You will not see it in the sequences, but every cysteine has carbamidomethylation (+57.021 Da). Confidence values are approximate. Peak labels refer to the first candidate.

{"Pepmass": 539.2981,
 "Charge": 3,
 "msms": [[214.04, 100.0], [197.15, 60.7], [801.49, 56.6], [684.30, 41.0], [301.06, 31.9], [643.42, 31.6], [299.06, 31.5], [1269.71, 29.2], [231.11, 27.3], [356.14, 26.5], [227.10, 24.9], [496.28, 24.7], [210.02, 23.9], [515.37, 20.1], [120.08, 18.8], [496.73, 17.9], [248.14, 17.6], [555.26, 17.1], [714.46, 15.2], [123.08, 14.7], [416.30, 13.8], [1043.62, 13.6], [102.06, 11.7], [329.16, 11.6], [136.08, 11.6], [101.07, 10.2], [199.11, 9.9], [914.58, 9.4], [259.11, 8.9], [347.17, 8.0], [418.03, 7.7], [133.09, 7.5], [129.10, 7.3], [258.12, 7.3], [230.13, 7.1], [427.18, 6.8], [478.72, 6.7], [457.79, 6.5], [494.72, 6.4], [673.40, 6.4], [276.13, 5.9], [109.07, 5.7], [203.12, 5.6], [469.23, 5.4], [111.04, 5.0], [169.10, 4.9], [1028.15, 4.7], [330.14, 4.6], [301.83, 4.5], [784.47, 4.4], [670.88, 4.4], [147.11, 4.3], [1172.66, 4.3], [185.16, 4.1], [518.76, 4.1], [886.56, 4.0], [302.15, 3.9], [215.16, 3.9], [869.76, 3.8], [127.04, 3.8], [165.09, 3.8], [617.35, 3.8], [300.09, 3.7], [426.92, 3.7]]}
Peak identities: 147.11 = y1 +K | 416.30 = y3 +LR | 515.37 = y4 +V | 643.42 = y5 +Q | 714.46 = y6 +A | 801.49 = y7 +S | 914.58 = y8 +I | 457.79 = y8++ | 1043.62 = y9 +E | 1172.66 = y10 +E | 1269.71 = y11 +P | 670.88 = y12++ +A | 276.13 = b2 +QF | 347.17 = b3 +A | 129.10 = y1-H2O | 784.47 = y7-NH3 | 258.12 = b2-H2O | 259.11 = b2-NH3 | 329.16 = b3-H2O | 330.14 = b3-NH3 | 555.26 = b5-H2O | 684.30 = b6-H2O | 101.07 = a1 | 248.14 = a2 | 356.14 = int(PEE) | 427.18 = int(APEE) | 469.23 = int(PEEI) | 102.06 = immonium E | 120.08 = immonium F
Top candidate: QFAPEEISAQVLRK - 99%
PTMs: none | Elemental formula: C72H118N20O22 | Precursor error: -0.3 ppm | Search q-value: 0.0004

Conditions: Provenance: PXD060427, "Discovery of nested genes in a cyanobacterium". The sample under study is from Synechocystis sp. PCC 6803. Protease for the digest: trypsin. Instrument: Q Exactive HF. Fragment m/z values are singly charged equivalents where a charge could be assigned, and as recorded otherwise.